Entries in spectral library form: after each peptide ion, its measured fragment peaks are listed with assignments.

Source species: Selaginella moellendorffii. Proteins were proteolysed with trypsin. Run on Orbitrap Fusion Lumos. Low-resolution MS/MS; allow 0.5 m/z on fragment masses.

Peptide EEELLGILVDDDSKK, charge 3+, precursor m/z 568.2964
963.67  13, 880.73  11,
850.57  14, 781.62  165,
768.65  12, 767.58  14,
766.61  44, 738.37  10,
724.10  70, 723.26  359 (y13^2+),
720.66  18, 715.12  14,
714.23  30, 670.73  16,
659.55  55, 658.72  243 (y12^2+),
654.42  11, 653.50  28,
634.60  52, 603.02  104,
602.17  587 (y11^2+), 598.41  10,
597.36  60 (b5-H2O M+1), 596.43  188 (b5-H2O),
579.46  14, 578.43  15,
563.49  37, 560.01  37,
559.28  39, 556.73  188 (b10^2+),
550.54  31, 547.50  21,
546.52  126, 545.61  1000 (y10^2+),
517.06  22 (y9^2+), 512.46  12,
504.38  23, 485.29  10,
484.26  55 (b4-H2O M+1), 483.34  217 (b4-H2O),
482.58  39, 476.44  43,
466.40  11, 465.29  15,
461.51  16, 460.54  201 (y8^2+),
456.34  11, 455.30  48,
416.44  16, 403.92  15,
371.16  13 (b3-H2O M+1), 370.21  56 (b3-H2O),
357.29  21, 329.30  16,
241.12  51 (b2-H2O)
ID confidence: 99%